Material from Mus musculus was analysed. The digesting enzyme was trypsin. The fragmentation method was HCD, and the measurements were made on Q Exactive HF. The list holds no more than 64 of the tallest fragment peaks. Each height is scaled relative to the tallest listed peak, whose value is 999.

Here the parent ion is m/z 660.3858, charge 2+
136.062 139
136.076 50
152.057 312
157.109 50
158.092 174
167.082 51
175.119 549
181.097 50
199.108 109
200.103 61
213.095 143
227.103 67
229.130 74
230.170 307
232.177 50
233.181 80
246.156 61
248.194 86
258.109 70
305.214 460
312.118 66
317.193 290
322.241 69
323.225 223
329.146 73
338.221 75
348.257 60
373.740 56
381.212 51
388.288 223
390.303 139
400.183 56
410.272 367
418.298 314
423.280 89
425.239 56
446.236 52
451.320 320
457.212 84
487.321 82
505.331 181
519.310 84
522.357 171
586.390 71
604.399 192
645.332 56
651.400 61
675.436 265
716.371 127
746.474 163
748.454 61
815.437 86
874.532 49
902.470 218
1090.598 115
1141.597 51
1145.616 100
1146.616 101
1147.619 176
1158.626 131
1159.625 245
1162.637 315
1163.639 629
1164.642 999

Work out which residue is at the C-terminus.
Arginine [R].

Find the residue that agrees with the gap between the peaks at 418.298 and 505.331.
The gap amounts to 87.033; the matching residue is serine (S) at residue mass 87.032.

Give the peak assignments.
175.119 is y1, 246.156 is y2, 317.193 is y3, 446.236 is y4, 645.332 is y6, 716.371 is y7, 815.437 is y8, 902.470 is y9, 418.298 is b1, 505.331 is b2, 604.399 is b3, 675.436 is b4, 746.474 is b5, 874.532 is b6, 157.109 is y1-H2O, 158.092 is y1-NH3, 229.130 is y2-NH3, 487.321 is b2-H2O, 586.390 is b3-H2O, 390.303 is a1, 329.146 is internal AQE, 400.183 is internal AAQE, 305.214 is tag ion

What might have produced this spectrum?
(tmtpro)-LSVAAQEAAR (0.99)

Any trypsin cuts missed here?
No missed sites.

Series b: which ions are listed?
b1, b2, b3, b4, b5 and b6.

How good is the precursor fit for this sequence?
Since the calculated m/z is 660.3838, the error works out to +3.1 ppm.